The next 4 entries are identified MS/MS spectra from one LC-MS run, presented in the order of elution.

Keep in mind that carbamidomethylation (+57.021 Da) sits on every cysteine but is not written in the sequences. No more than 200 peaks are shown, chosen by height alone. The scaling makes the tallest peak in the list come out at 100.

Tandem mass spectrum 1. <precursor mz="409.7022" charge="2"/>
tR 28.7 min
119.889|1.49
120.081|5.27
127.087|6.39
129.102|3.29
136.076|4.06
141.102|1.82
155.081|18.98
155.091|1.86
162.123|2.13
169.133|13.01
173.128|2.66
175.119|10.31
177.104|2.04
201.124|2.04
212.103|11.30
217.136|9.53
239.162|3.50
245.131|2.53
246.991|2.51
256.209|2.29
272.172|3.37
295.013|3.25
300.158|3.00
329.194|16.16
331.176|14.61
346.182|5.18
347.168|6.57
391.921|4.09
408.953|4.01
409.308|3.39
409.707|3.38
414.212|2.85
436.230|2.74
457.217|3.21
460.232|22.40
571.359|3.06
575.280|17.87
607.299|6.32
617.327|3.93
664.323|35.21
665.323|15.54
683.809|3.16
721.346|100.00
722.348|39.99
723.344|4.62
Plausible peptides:
#1 PGGFMGPR (prob. 0.99)
Identified fragments:
- 175.12: y(1)+
- 272.17: y(2)+
- 329.19: y(3)+
- 460.23: y(4)+
- 607.30: y(5)+
- 664.32: y(6)+
- 721.35: y(7)+
- 155.08: b(2)+
- 212.10: b(3)+
- 127.09: a(2)+
- 120.08: Imm-F
- 665.32: y(6)+ 13C
- 722.35: y(7)+ 13C
- 723.34: y(7)+ 13C2

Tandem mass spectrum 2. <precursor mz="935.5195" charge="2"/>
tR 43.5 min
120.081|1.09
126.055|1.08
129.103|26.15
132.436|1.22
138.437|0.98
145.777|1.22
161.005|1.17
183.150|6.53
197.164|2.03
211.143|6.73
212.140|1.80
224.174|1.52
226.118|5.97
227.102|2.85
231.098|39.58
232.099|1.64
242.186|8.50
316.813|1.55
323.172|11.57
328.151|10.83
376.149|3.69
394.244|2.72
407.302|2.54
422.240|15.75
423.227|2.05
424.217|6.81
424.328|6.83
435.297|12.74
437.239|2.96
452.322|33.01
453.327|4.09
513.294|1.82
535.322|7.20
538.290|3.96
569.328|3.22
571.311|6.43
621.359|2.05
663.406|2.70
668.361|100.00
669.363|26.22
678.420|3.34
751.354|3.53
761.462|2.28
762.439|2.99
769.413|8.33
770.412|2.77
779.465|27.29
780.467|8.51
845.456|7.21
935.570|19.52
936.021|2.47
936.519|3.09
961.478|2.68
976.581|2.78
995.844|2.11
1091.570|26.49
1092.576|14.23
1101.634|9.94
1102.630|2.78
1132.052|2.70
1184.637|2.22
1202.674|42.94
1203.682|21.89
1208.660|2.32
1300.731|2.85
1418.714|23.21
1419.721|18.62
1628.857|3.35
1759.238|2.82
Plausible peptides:
#1 KIPIPETPPQTPPQVLD (prob. 0.90)
Identified fragments:
- 571.31: y(5)+
- 668.36: y(6)+
- 769.41: y(7)+
- 1091.57: y(10)+
- 1418.71: y(13)+
- 1628.86: y(15)+
- 242.19: b(2)+
- 452.32: b(4)+
- 678.42: b(6)+
- 779.47: b(7)+
- 1101.63: b(10)+
- 1202.67: b(11)+
- 224.17: b(2)-H2O+
- 435.30: b(4)-NH3+
- 761.46: b(7)-H2O+
- 762.44: b(7)-NH3+
- 424.33: a(4)+
- 183.15: IP-CO internal
- 211.14: IP internal
- 226.12: PQ internal
- 227.10: PE internal
- 231.10: ET internal
- 323.17: PPQ internal
- 328.15: PET internal
- 422.24: PPQV internal
- 424.22: TPPQ internal
- 437.24: PIPE internal
- 535.32: PPQVL internal
- 538.29: PIPET internal
- 232.10: ET internal 13C
- 453.33: b(4)+ 13C
- 669.36: y(6)+ 13C
- 770.41: y(7)+ 13C
- 780.47: b(7)+ 13C
- 1092.58: y(10)+ 13C
- 1102.63: b(10)+ 13C
- 1203.68: b(11)+ 13C
- 1419.72: y(13)+ 13C

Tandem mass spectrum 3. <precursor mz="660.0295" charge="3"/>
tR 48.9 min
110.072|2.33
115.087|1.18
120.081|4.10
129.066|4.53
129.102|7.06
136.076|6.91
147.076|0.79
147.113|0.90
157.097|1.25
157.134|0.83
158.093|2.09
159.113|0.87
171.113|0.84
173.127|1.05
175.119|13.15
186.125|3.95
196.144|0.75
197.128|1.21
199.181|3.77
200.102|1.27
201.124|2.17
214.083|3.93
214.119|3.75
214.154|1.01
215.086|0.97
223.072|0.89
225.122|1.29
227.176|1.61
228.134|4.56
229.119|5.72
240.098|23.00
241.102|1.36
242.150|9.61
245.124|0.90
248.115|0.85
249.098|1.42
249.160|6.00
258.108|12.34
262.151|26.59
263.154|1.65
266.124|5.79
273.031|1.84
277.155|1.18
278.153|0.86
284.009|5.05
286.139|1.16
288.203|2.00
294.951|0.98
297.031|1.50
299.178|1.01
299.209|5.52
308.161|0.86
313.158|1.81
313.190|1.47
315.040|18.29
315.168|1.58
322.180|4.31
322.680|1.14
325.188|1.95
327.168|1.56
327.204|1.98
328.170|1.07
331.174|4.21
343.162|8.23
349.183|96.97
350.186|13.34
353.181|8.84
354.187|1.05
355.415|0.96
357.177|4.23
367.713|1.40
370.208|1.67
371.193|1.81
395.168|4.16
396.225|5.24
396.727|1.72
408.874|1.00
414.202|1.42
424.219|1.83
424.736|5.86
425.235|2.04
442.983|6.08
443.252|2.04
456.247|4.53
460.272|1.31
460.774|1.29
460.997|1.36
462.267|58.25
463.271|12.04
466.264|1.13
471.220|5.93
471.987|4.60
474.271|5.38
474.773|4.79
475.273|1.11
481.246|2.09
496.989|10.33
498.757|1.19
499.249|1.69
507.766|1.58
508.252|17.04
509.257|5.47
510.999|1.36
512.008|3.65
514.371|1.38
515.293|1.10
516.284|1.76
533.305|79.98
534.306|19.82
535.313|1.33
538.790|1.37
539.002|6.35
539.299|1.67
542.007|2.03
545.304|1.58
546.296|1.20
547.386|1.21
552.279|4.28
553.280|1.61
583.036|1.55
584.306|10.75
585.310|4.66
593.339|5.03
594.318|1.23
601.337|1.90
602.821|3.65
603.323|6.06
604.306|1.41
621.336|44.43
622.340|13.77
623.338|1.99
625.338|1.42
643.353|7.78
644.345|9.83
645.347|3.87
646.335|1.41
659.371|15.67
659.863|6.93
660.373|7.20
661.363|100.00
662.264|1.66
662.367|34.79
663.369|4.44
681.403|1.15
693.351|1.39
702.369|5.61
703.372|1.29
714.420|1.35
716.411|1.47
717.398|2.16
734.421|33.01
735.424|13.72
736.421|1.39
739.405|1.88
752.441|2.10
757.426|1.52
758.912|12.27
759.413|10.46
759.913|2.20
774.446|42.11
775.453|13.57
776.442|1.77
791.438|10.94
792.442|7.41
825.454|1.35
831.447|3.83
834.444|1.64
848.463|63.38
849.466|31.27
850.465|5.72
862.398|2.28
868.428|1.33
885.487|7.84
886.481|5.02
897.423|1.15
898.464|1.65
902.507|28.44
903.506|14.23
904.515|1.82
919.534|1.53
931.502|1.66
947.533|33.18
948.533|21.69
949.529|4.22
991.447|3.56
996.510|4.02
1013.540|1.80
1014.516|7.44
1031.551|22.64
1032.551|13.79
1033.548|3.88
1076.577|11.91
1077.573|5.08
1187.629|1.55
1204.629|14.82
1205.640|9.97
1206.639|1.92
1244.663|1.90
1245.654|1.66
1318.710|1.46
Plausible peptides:
#1 HQELILGGVEQLQALSSR (prob. 0.99)
Identified fragments:
- 175.12: y(1)+
- 262.15: y(2)+
- 349.18: y(3)+
- 462.27: y(4)+
- 533.31: y(5)+
- 774.45: y(7)+
- 902.51: y(8)+
- 1031.55: y(9)+
- 516.28: y(9)++
- 1187.63: y(11)+
- 594.32: y(11)++
- 1244.66: y(12)+
- 266.12: b(2)+
- 395.17: b(3)+
- 508.25: b(4)+
- 621.34: b(5)+
- 734.42: b(6)+
- 367.71: b(6)++
- 791.44: b(7)+
- 396.23: b(7)++
- 848.46: b(8)+
- 424.74: b(8)++
- 947.53: b(9)+
- 474.27: b(9)++
- 1076.58: b(10)+
- 538.79: b(10)++
- 1204.63: b(11)+
- 602.82: b(11)++
- 758.91: b(14)++
- 158.09: y(1)-NH3+
- 245.12: y(2)-NH3+
- 331.17: y(3)-H2O+
- 515.29: y(5)-H2O+
- 643.35: y(6)-H2O+
- 322.18: y(6)-H2O++
- 757.43: y(7)-NH3+
- 885.49: y(8)-NH3+
- 1013.54: y(9)-H2O+
- 1014.52: y(9)-NH3+
- 507.77: y(9)-NH3++
- 248.12: b(2)-H2O+
- 249.10: b(2)-NH3+
- 603.32: b(5)-H2O+
- 604.31: b(5)-NH3+
- 716.41: b(6)-H2O+
- 717.40: b(6)-NH3+
- 593.34: a(5)+
- 919.53: a(9)+
- 129.10: GV-CO internal
- 157.10: GV internal
- 171.11: LG internal
- 173.13: LS-CO internal
- 199.18: LI-CO internal
- 200.10: QA internal
- 201.12: LS internal
- 214.12: GGV internal
- 214.15: QL-CO internal
- 227.18: LI internal
- 228.13: LGG internal
- 229.12: VE internal
- 240.10: QE-H2O internal
- 242.15: QL internal
- 258.11: QE internal
- 286.14: GVE internal
- 313.19: LQA internal
- 327.20: LGGV internal
- 343.16: GGVE internal
- 353.18: QEL-H2O internal
- 357.18: VEQ internal
- 370.21: QLQ internal
- 371.19: QEL internal
- 414.20: GVEQ internal
- 499.25: EQLQ internal
- 110.07: Imm-H
- 241.10: QE-H2O internal 13C
- 263.15: y(2)+ 13C
- 322.68: y(6)-H2O++ 13C
- 350.19: y(3)+ 13C
- 354.19: QEL-H2O internal 13C
- 396.73: b(7)++ 13C
- 425.24: b(8)++ 13C
- 463.27: y(4)+ 13C
- 474.77: b(9)++ 13C
- 475.27: b(9)++ 13C2
- 509.26: b(4)+ 13C
- 534.31: y(5)+ 13C
- 535.31: y(5)+ 13C2
- 622.34: b(5)+ 13C
- 623.34: b(5)+ 13C2
- 735.42: b(6)+ 13C
- 736.42: b(6)+ 13C2
- 759.41: b(14)++ 13C
- 759.91: b(14)++ 13C2
- 775.45: y(7)+ 13C
- 792.44: b(7)+ 13C
- 849.47: b(8)+ 13C
- 850.47: b(8)+ 13C2
- 903.51: y(8)+ 13C
- 904.52: y(8)+ 13C2
- 948.53: b(9)+ 13C
- 949.53: b(9)+ 13C2
- 1032.55: y(9)+ 13C
- 1033.55: y(9)+ 13C2
- 1077.57: b(10)+ 13C
- 1205.64: b(11)+ 13C
- 1206.64: b(11)+ 13C2

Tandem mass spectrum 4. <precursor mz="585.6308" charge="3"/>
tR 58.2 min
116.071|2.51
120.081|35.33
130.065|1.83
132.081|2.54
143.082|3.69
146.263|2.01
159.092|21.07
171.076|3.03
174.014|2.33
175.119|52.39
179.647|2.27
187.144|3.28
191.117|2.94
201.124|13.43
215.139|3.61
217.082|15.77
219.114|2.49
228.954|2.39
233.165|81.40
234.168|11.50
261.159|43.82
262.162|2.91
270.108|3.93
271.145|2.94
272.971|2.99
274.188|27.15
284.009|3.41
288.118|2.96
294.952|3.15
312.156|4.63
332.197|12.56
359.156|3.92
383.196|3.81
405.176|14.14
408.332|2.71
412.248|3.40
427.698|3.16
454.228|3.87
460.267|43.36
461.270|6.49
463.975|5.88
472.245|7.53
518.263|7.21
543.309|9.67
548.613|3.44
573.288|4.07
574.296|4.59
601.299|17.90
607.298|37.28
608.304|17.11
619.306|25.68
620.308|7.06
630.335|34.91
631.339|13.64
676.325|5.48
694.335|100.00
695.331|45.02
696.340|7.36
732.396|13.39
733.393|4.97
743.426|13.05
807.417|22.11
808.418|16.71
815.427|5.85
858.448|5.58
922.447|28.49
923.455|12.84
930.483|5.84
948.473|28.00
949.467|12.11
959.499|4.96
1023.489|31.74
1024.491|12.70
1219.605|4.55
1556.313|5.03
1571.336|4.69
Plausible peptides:
#1 IFAADTLTDLSM[+15.9949]WVR (prob. 0.99)
Identified fragments:
- 175.12: y(1)+
- 274.19: y(2)+
- 460.27: y(3)+
- 607.30: y(4)+
- 694.34: y(5)+
- 807.42: y(6)+
- 922.45: y(7)+
- 1023.49: y(8)+
- 261.16: b(2)+
- 332.20: b(3)+
- 518.26: b(5)+
- 619.31: b(6)+
- 732.40: b(7)+
- 948.47: b(9)+
- 630.34: y(5)-CH4SO+
- 676.33: y(5)-H2O+
- 858.45: y(7)-CH4SO+
- 959.50: y(8)-CH4SO+
- 1219.61: y(10)-H2O+
- 601.30: b(6)-H2O+
- 815.43: b(8)-H2O+
- 233.17: a(2)+
- 143.08: AA internal
- 187.14: TL-CO internal
- 191.12: FA-CO internal
- 201.12: LS internal
- 215.14: TL internal
- 217.08: DT internal
- 219.11: FA internal
- 270.11: ADT-H2O internal
- 288.12: ADT internal
- 359.16: AADT internal
- 405.18: FAAD internal
- 120.08: Imm-F
- 159.09: Imm-W
- 234.17: a(2)+ 13C
- 262.16: b(2)+ 13C
- 461.27: y(3)+ 13C
- 608.30: y(4)+ 13C
- 620.31: b(6)+ 13C
- 631.34: y(5)-CH4SO+ 13C
- 733.39: b(7)+ 13C
- 808.42: y(6)+ 13C
- 923.46: y(7)+ 13C
- 949.47: b(9)+ 13C
- 1024.49: y(8)+ 13C

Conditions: Source species: Homo sapiens. Fragmented by HCD.